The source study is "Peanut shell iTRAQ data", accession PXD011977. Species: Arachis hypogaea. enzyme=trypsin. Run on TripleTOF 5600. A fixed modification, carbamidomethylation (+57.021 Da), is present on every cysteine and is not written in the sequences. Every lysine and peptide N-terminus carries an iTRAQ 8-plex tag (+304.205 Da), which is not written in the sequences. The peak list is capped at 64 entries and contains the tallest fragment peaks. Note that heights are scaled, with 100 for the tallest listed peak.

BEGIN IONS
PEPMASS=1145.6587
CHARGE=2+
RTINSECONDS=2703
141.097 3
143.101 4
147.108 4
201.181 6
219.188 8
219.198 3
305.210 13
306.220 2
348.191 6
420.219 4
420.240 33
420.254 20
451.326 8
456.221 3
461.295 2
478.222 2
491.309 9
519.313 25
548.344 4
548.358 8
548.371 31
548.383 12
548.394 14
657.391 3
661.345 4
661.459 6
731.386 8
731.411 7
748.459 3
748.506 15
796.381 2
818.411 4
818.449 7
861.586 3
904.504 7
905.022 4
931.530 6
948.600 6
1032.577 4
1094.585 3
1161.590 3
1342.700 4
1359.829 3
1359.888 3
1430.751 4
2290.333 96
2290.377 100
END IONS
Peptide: DVPDSLTFYSLSLPK, confident, 99%
Formula: C92[13C]14H168N22[15N]2O31; Precursor mass error: +13.6 ppm; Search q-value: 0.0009; From protein: Dolichyl-diphosphooligosaccharide--protein glycosyltransferase subunit 1 (Ahy_A07g034914, A0A445CDB6); Position in protein: 105-119; Taxon: Arachis hypogaea; Precursor neutral mass: 2289.303 Da
Fragment matches:
| m/z | ion |
|---|---|
| 420.240 | b1 |
| 451.326 | y1 |
| 491.309 | a2 |
| 519.313 | b2 |
| 548.371 | y2 |
| 661.459 | y3 |
| 731.386 | b4 |
| 818.411 | b5 |
| 861.586 | y5 |
| 948.600 | y6 |
| 1161.590 | b8-H2O |
| 1342.700 | b9 |